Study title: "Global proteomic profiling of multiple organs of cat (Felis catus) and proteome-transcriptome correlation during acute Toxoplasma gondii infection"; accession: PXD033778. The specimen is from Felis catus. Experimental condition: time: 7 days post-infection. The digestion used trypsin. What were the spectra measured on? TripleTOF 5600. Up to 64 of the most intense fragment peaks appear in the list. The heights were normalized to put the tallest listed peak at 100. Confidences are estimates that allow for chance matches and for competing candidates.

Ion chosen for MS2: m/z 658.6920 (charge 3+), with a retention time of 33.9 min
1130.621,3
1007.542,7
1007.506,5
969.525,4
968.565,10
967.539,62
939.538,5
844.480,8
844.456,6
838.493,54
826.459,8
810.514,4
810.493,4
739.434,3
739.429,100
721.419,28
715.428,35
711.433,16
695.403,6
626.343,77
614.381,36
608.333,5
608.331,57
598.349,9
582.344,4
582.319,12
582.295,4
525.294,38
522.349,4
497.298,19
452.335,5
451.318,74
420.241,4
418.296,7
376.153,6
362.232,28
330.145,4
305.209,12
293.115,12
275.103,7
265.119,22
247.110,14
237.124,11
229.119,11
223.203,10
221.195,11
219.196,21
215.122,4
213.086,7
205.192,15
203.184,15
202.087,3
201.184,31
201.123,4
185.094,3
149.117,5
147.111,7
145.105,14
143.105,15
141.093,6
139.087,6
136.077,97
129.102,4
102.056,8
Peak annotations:
ion	m/z
y1	451.318
y2	614.381
y3	715.428
y4	844.480
y5	1007.542
b1	362.232
b2	525.294
b3	626.343
b4	739.429
b5	838.493
b6	967.539
b7	1130.621
y4-H2O	826.459
b3-H2O	608.333
b4-H2O	721.419
a2	497.298
a3	598.349
a4	711.433
a6	939.538
internal VE-CO	201.123
internal VE	229.119
internal YT-CO	237.124
internal YT-H2O	247.110
internal YT	265.119
internal EY-H2O	275.103
internal EY	293.115
immonium E	102.056
immonium Y	136.077
Proposed peptide: [+304.2054]-GYTLVEYETYK[+304.2054] [0.99]
Modified residues: an iTRAQ 8-plex tag on the N-terminus and an iTRAQ 8-plex tag on K11 | Molecular formula: C78[13C]14H140N18[15N]2O27 | Mass error: -3.3 ppm | Intensity explained: 70% | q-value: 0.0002 | Source protein: RNA-binding protein 8A (RBM8A, A0ABI7YK54) | Protein positions: 119-129 | Organism: Felis catus | Observed mass: 1973.054 Da | Order taken from the database: none